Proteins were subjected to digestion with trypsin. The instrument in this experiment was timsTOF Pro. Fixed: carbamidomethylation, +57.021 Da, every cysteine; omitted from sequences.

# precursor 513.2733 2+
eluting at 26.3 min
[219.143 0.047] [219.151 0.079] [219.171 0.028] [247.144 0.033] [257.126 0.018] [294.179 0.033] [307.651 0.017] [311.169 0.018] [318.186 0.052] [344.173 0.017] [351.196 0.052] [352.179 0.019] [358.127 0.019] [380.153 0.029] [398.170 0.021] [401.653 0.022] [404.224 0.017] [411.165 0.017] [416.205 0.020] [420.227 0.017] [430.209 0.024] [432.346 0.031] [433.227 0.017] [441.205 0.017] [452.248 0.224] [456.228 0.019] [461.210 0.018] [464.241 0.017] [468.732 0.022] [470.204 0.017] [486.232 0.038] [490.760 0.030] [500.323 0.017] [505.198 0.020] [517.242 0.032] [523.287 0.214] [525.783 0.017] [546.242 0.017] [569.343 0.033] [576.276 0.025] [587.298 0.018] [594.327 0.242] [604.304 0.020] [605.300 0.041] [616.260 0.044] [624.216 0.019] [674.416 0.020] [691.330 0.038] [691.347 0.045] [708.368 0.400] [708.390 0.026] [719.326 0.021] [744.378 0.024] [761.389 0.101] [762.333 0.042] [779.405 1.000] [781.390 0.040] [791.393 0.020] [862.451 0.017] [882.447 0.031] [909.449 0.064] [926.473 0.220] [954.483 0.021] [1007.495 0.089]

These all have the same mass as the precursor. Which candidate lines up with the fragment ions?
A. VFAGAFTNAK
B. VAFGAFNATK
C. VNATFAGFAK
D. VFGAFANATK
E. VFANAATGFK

Answer E: VFANAATGFK. The counts of b and y ions that match are 5 for A, 3 for B, 3 for C, 3 for D and 10 for E.

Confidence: firm
Ions assigned: y_2 at 294.18; y_3 at 351.20; y_4 at 452.25; y_5 at 523.29; y_6 at 594.33; y_7 at 708.37; y_8 at 779.41; y_9 at 926.47; b_2 at 247.14; b_3 at 318.19; y_7-NH3 at 691.35; y_8-H2O at 761.39; y_9-NH3 at 909.45; b_5-NH3 at 486.23; a_2 at 219.15; ANA internal at 257.13